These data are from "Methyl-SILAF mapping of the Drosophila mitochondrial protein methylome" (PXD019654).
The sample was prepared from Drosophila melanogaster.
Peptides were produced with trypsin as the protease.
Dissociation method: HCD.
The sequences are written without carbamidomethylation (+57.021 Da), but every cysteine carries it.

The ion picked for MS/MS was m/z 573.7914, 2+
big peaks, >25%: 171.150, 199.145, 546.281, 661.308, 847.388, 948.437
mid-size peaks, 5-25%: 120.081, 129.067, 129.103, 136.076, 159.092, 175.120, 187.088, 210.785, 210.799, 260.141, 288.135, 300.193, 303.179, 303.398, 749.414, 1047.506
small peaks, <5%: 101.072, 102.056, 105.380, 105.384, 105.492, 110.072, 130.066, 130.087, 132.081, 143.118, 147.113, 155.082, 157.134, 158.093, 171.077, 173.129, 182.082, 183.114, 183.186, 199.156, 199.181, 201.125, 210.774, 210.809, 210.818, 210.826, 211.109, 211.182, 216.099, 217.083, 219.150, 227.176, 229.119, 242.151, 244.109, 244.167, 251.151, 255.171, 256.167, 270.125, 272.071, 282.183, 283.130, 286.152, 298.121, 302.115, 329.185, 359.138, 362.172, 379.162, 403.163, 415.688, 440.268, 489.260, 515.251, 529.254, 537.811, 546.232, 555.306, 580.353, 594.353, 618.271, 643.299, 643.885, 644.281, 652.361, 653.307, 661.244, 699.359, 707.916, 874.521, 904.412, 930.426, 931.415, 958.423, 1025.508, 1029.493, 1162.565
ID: VVTWDGWQR 0.99
Formula: C53H75N15O14
Error: +5.6 ppm
Matched intensity: 72%
Cleavages seen: 8 of 8
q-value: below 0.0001
Source protein: NADPH:adrenodoxin oxidoreductase, mitochondrial (dare, Q9V3T9)
Taxon: Drosophila melanogaster
Residues whose order the peaks leave open: none
Labelled peaks:
imm(Q): 101.07
y1-NH3: 158.09
imm(W): 159.09
a2: 171.15
int(VT-CO): 173.13
y1: 175.12
int(VT-H2O): 183.11
b2: 199.15
int(VT): 201.13
int(GW): 244.11
int(TW-CO): 260.14
int(TW-H2O): 270.13
b3-H2O: 282.18
y2-NH3: 286.15
int(TW): 288.14
b3: 300.19
int(WD): 302.12
y2: 303.18
int(WDG): 359.14
int(TWD): 403.16
y6-NH3²⁺: 415.69
y3: 489.26
y8-H2O²⁺: 515.25
y4-NH3: 529.25
y4: 546.28
y5-H2O: 643.30
y5-NH3: 644.28
y5: 661.31
y6: 847.39
y7-H2O: 930.43
y7-NH3: 931.42
y7: 948.44
y8-H2O: 1029.49
y8: 1047.51